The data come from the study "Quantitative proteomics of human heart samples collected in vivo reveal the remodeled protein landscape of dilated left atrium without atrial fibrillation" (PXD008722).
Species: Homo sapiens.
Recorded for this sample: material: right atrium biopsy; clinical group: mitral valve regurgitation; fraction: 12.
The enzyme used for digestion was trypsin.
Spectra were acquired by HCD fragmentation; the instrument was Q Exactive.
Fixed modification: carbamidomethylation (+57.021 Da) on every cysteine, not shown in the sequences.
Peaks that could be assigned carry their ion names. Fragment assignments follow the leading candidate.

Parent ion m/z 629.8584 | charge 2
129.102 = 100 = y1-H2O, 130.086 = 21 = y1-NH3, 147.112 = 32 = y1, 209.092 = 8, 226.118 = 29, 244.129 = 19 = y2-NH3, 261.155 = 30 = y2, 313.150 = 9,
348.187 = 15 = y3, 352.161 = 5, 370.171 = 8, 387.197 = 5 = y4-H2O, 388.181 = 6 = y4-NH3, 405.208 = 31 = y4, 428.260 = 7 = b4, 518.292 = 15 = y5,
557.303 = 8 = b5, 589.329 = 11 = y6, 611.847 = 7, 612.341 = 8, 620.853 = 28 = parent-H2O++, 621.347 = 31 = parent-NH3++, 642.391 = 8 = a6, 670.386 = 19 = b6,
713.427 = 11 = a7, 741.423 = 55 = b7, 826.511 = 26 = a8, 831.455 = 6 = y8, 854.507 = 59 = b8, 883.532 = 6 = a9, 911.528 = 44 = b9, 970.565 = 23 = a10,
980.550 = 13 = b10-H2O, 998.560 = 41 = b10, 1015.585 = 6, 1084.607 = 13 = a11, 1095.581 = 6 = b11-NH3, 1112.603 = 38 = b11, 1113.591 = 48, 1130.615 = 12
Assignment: ASLRELALGSNK
Estimated confidence: 0.99
Modifications: none
Theoretical neutral mass: 1257.7041 Da
Precursor mass error: -1.5 ppm
Explained intensity: 84%
Bond coverage: 8 of 11
Source protein: Ribonuclease inhibitor (RNH1, P13489)